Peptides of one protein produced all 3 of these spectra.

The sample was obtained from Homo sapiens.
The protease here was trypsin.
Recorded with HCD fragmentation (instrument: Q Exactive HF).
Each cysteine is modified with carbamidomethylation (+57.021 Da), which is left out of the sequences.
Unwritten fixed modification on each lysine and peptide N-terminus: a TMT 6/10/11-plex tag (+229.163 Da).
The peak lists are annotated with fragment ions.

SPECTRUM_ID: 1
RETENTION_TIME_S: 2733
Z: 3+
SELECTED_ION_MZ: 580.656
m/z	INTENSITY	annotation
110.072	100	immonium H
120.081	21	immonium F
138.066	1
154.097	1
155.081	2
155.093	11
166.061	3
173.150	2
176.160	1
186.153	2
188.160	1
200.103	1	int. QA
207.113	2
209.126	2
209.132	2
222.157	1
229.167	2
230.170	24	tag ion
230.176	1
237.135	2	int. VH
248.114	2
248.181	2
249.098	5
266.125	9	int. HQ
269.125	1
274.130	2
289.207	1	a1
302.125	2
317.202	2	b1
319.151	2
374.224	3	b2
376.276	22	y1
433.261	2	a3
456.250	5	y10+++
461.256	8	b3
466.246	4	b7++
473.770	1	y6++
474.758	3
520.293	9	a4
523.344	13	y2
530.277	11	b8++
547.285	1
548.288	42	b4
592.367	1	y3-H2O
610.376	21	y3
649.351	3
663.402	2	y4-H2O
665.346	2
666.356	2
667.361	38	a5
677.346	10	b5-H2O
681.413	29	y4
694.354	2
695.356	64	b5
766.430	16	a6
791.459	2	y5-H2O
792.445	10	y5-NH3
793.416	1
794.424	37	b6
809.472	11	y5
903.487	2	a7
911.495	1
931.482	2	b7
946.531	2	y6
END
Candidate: SGSSFVHQASFK
Confidence: 99%

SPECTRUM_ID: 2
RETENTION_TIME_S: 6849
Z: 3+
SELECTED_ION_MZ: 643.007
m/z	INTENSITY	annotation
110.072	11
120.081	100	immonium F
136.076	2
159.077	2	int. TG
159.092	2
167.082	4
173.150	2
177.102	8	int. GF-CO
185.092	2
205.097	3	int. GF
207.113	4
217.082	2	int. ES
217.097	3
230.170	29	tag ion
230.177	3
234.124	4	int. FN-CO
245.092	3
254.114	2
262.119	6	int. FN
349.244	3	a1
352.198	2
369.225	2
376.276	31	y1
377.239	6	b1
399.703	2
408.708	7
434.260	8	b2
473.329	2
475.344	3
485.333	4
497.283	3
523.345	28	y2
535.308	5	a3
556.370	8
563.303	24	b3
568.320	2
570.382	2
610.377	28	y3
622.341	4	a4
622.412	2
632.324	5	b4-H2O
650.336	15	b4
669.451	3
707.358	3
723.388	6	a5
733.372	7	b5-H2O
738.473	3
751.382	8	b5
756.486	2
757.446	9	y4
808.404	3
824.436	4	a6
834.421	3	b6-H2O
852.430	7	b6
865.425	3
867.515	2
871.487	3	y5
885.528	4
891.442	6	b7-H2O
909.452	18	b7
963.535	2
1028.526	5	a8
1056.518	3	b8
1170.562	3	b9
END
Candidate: FGESTTGFNFSFK
Confidence: 99%

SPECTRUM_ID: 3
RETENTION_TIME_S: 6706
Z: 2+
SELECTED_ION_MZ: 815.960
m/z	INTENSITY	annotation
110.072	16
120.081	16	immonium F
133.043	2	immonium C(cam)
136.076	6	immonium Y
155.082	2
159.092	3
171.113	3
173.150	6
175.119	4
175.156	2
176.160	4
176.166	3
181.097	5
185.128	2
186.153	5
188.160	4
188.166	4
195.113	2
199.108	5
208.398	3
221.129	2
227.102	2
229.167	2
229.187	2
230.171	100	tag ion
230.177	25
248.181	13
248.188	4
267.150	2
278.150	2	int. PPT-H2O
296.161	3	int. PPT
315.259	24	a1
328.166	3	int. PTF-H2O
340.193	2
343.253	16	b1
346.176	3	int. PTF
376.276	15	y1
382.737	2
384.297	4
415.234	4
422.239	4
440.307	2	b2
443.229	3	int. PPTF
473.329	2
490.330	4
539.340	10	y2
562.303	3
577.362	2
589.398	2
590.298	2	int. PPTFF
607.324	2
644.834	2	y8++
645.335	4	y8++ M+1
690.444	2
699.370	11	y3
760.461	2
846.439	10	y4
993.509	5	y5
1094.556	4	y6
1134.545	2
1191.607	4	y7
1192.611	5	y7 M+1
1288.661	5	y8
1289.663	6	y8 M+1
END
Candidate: LPPTFFCYK
Confidence: 99%

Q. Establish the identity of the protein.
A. E3 SUMO-protein ligase RanBP2 (RANBP2, P49792).